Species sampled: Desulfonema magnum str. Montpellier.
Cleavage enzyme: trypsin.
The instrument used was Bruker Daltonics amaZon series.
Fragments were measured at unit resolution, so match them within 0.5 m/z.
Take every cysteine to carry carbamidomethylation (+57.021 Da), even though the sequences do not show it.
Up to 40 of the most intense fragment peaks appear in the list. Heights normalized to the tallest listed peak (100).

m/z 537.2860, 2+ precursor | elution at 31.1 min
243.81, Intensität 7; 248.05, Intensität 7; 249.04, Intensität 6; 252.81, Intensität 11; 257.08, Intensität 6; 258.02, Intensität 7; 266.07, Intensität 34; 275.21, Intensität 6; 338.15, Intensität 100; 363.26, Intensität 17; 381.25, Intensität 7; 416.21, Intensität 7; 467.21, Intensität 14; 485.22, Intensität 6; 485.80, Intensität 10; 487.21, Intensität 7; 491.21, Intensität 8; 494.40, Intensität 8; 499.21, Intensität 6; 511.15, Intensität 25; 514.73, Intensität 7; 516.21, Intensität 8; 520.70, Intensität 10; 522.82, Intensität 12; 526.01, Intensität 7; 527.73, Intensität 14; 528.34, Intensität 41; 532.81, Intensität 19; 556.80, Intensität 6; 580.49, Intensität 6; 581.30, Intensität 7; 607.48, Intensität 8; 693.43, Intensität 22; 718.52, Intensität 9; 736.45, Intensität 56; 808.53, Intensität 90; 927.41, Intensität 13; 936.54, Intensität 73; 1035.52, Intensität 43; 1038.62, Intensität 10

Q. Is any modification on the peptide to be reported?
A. No, nothing to report.

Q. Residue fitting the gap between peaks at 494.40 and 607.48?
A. It works out to 113.08, which fits leucine or isoleucine (L/I) (residue mass 113.08).

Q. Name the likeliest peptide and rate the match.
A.
* HKDILEYR: 99%

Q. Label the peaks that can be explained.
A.
338.15 → y2
467.21 → y3
580.49 → y4
693.43 → y5
808.53 → y6
936.54 → y7
266.07 → b2
381.25 → b3
494.40 → b4
607.48 → b5
736.45 → b6
248.05 → b2-H2O
363.26 → b3-H2O
718.52 → b6-H2O
528.34 → precursor-H2O²⁺

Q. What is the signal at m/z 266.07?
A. Peak m/z 266.07 -> b2: the first 2 residues (HK), charge 1+.